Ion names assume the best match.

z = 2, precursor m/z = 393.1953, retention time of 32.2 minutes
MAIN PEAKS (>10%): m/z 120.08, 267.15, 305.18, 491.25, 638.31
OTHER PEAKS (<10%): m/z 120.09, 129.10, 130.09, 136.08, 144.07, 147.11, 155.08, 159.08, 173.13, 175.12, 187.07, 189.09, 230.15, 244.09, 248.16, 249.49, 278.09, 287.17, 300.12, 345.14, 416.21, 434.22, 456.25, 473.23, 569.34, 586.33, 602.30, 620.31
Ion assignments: 147.11 -> y1; 248.16 -> y2; 305.18 -> y3; 434.22 -> y4; 491.25 -> y5; 638.31 -> y6; 129.10 -> y1-H2O; 130.09 -> y1-NH3; 230.15 -> y2-H2O; 287.17 -> y3-H2O; 473.23 -> y5-H2O; 620.31 -> y6-H2O; 267.15 -> a2; 159.08 -> int. GT; 187.07 -> int. GE; 244.09 -> int. GEG; 345.14 -> int. GEGT; 120.08 -> imm. F
Shortlist:
* FFGEGTK	0.99
Precursor error: +0.6 ppm
Explained intensity: 89%
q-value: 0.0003

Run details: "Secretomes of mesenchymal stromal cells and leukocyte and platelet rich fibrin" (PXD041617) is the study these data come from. Source organism: Homo sapiens. Sample details: material: L-PRF conditioned medium; extract: conditioned medium, 3 kDa ultrafiltration. Proteins were digested with trypsin. Instrument used: LTQ Orbitrap Elite. Fragmentation used: HCD.